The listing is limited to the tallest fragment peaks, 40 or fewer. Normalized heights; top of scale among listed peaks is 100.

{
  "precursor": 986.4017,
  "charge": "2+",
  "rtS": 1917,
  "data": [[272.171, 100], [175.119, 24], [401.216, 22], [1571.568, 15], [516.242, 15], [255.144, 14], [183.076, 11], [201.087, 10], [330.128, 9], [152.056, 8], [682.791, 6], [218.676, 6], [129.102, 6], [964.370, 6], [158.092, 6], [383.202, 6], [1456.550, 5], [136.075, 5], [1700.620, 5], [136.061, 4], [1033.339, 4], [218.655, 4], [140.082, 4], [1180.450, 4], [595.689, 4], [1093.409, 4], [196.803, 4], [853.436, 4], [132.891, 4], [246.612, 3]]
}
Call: (ac)-SAEYDNENGRYDDEPR (high)
Chemical formula: C80H114N24O35; Intensity explained: 79%; Backbone bonds with an ion: 7 of 15; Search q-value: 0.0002; Measured neutral mass: 1970.789 Da
Peak assignments:
175.119	y1
272.171	y2
401.216	y3
516.242	y4
682.791	y11^2
201.087	b2
330.128	b3
1456.550	b12
1571.568	b13
1700.620	b14
158.092	y1-NH3
255.144	y2-NH3
383.202	y3-H2O
183.076	b2-H2O
136.075	Imm-Y

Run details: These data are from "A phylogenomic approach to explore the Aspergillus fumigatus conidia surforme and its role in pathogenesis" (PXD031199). Conditions of this sample: material: conidial surface peptides (trypsin shaving); medium: potato dextrose agar. Proteins were subjected to digestion with trypsin. Instrument: Q Exactive HF.